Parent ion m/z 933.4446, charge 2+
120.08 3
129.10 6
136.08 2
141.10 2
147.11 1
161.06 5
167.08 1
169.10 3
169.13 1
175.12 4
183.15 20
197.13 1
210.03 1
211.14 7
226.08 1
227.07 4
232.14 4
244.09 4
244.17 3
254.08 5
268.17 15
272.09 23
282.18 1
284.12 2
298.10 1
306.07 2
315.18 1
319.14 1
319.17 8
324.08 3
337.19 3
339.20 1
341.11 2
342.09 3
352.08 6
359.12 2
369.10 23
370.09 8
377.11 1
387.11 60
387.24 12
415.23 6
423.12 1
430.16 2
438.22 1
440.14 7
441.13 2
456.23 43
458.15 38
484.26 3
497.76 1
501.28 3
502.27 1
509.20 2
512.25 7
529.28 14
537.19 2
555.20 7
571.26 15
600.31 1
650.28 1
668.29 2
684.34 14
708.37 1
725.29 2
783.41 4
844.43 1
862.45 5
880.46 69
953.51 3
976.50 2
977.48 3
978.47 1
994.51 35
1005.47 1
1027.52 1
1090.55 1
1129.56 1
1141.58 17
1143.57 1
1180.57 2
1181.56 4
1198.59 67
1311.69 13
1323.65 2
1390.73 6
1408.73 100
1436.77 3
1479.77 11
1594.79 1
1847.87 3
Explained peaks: [(1408.73, "y13"), (880.46, "y8"), (1198.59, "y11"), (387.11, "b3"), (456.23, "y4"), (458.15, "b4"), (994.51, "y9"), (369.10, "b3-H2O"), (272.09, "b2"), (183.15, "internal PI-CO"), (1141.58, "y10"), (571.26, "y5"), (268.17, "internal PIG"), (684.34, "y6"), (529.28, "internal PIGFN"), (1311.69, "y12"), (1479.77, "y14"), (370.09, "b3-NH3"), (319.17, "y3"), (440.14, "b4-H2O"), (211.14, "internal PI"), (555.20, "b5"), (415.23, "internal PIGF"), (1390.73, "y13-H2O"), (254.08, "b2-H2O"), (862.45, "y8-H2O"), (244.09, "a2"), (175.12, "y1"), (1181.56, "y11-NH3"), (783.41, "y7"), (232.14, "y2"), (169.10, "internal AP"), (977.48, "y9-NH3"), (120.08, "immonium F"), (537.19, "b5-H2O"), (668.29, "b6"), (359.12, "a3"), (284.12, "internal DAP"), (430.16, "a4"), (141.10, "internal AP-CO"), (976.50, "y9-H2O"), (497.76, "y9^2"), (650.28, "b6-H2O"), (1594.79, "y15"), (169.13, "internal PV-CO"), (339.20, "internal APIG"), (282.18, "internal API"), (438.22, "y4-H2O"), (197.13, "internal PV"), (319.14, "internal GFN")]
ID: [Formyl]-DQDAPIGFNPVLDHSGR
Confidence: fairly high
Monoisotopic mass: 1864.8704 Da | Mass error: +2.3 ppm | Matched intensity: 87% | Bonds covered: 15 of 16 | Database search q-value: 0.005 | Organism: Candidatus Methylomirabilis | Precursor neutral mass: 1864.875 Da | Order not fixed by the main ion series: D1-Q2

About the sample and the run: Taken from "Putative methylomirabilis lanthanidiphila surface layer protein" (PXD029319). The sample derives from Candidatus Methylomirabilis lanthanidiphila. Cleavage enzyme: trypsin. For these measurements the instrument was Q Exactive.